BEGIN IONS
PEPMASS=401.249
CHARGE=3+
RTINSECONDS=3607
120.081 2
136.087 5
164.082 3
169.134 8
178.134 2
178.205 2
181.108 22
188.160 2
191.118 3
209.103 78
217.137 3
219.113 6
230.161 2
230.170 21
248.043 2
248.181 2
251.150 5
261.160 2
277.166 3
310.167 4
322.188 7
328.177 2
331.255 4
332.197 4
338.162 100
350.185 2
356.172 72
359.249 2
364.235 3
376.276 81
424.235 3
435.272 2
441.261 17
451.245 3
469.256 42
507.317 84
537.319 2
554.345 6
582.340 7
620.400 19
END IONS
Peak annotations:
immonium F	120.08
a2	181.11
AF-CO internal	191.12
b2	209.10
AF internal	219.11
tag ion	230.17
FL internal	261.16
a3	328.18
AFL internal	332.20
b3-H2O	338.16
b3	356.17
y1-NH3	359.25
y1	376.28
a4	441.26
b4-H2O	451.25
b4	469.26
y2	507.32
a5	554.35
b5	582.34
y3	620.40
First choice: HAFLILMK(+229.16), probability 99%
Modified residues: a TMT 6/10/11-plex tag on K8
Elemental formula: C55[13C]4H97N12[15N]O11S
Theoretical neutral mass: 1200.7256 Da
Intensity explained: 90%
Cleavages seen: 6 of 7
Protein's organism: Mus musculus

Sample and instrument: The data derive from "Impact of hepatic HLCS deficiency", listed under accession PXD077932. Species: Mus musculus. Sample details: run type: fraction series; material: liver; genotype: Hlcs floxed; time: 24 h fasted; tmt mix: eGFP-injected control and iCre-injected Hlcs liver knockout; fraction: 12. enzyme=trypsin. Instrument = Orbitrap Fusion Lumos; fragmentation = HCD.